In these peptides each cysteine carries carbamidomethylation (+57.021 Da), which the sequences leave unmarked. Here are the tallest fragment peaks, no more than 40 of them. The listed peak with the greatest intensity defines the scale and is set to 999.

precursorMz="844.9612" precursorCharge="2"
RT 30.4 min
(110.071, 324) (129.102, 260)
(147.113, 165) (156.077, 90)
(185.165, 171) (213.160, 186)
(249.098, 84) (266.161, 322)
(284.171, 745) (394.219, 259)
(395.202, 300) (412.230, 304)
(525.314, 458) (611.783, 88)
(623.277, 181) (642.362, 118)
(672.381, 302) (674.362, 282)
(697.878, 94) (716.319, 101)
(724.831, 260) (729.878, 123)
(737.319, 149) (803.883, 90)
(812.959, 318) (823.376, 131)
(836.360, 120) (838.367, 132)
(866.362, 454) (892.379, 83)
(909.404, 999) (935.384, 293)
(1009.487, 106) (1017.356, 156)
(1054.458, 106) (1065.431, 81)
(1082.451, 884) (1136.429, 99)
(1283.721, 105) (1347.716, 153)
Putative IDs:
* IVEPLKDIETM[+15.9949]EKK	90%
Chemical formula: C74H129N17O25S; Monoisotopic mass: 1687.9066 Da; Explained intensity: 21%; Bond coverage: 4 of 13; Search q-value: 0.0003; Taxon: Homo sapiens; Neutral mass: 1687.908 Da; Stretches of unproven order: I1-V2, P4-K6, D7-K13
Identified fragments: y1 (147.113); y8 (1009.487); y11 (1347.716); y11^2 (674.362); b2 (213.160); y1-H2O (129.102); y11-CH4SO (1283.721); y11-CH4SO^2 (642.362); y12-H2O^2 (729.878); a2 (185.165); precursor-CH4SO^2 (812.959)

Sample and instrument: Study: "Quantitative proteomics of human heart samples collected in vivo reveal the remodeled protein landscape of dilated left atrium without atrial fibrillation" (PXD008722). Sample from Homo sapiens. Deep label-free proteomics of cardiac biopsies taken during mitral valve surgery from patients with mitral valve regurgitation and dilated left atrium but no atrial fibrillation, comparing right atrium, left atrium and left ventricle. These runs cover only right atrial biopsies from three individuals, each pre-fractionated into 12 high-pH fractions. The sample: material: right atrium biopsy; clinical group: mitral valve regurgitation; fraction: 12. Proteins were proteolysed with trypsin. Precursors were fragmented using HCD; instrument: Q Exactive.